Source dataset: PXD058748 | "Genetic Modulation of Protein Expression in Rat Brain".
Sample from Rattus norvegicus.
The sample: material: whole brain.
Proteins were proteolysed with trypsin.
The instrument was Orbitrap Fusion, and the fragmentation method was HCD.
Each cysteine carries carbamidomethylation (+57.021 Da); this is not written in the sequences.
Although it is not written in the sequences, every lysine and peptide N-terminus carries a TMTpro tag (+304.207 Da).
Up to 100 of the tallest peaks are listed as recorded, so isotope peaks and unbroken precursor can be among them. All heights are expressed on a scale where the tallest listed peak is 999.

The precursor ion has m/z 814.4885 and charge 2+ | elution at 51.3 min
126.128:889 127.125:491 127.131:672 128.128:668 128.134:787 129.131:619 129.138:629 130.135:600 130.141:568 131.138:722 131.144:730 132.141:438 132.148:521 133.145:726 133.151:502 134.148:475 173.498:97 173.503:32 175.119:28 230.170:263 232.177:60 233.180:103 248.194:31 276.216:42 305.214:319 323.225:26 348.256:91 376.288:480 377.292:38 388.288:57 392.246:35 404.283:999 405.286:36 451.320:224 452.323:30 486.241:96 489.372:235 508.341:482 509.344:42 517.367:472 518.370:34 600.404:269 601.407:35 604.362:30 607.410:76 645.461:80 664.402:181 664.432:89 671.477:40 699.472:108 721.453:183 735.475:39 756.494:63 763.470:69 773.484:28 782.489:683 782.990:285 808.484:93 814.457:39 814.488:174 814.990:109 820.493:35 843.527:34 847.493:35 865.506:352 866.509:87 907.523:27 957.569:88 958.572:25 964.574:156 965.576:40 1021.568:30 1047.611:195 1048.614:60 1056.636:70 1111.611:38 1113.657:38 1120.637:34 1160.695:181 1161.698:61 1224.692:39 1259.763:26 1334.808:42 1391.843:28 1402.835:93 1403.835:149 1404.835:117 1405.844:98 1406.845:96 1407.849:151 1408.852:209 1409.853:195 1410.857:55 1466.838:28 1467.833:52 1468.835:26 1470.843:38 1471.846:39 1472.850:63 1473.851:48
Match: VIM(+15.99)VGSGGVGK
Confidence in the match: 0.99
Next best: none in contention
Mods: oxidation on M3; Precursor mass error: +0.0 ppm; Intensity explained: 87%; Backbone bonds with an ion: 10 of 10; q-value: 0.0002; Order taken from the database: none
Peak identities: 126.128 is tag reporter; 127.125 is tag reporter; 127.131 is tag reporter; 128.128 is tag reporter; 128.134 is tag reporter; 129.131 is tag reporter; 129.138 is tag reporter; 130.135 is tag reporter; 130.141 is tag reporter; 131.138 is tag reporter; 131.144 is tag reporter; 132.141 is tag reporter; 132.148 is tag reporter; 133.145 is tag reporter; 133.151 is tag reporter; 134.148 is tag reporter; 305.214 is cleaved tag; 376.288 is a1; 377.292 is a1 iso1; 404.283 is b1; 405.286 is b1 iso1; 451.320 is y1; 452.323 is y1 iso1; 489.372 is a2; 508.341 is y2; 509.344 is y2 iso1; 517.367 is b2; 518.370 is b2 iso1; 600.404 is b3-CH4SO; 601.407 is b3-CH4SO iso1; 607.410 is y3; 664.402 is b3; 664.432 is y4; 699.472 is b4-CH4SO; 721.453 is y5; 735.475 is a4; 756.494 is b5-CH4SO; 763.470 is b4; 782.489 is p-CH4SO++; 782.990 is p-CH4SO++ iso1; 808.484 is y6; 814.488 is p++; 814.990 is p++ iso1; 820.493 is b5; 843.527 is b6-CH4SO; 847.493 is y7-H2O; 865.506 is y7; 866.509 is y7 iso1; 907.523 is b6; 957.569 is b8-CH4SO; 958.572 is b8-CH4SO iso1; 964.574 is y8; 965.576 is y8 iso1; 1021.568 is b8; 1047.611 is y9-CH4SO; 1048.614 is y9-CH4SO iso1; 1056.636 is b9-CH4SO; 1111.611 is y9; 1113.657 is b10-CH4SO; 1120.637 is b9; 1160.695 is y10-CH4SO; 1161.698 is y10-CH4SO iso1; 1224.692 is y10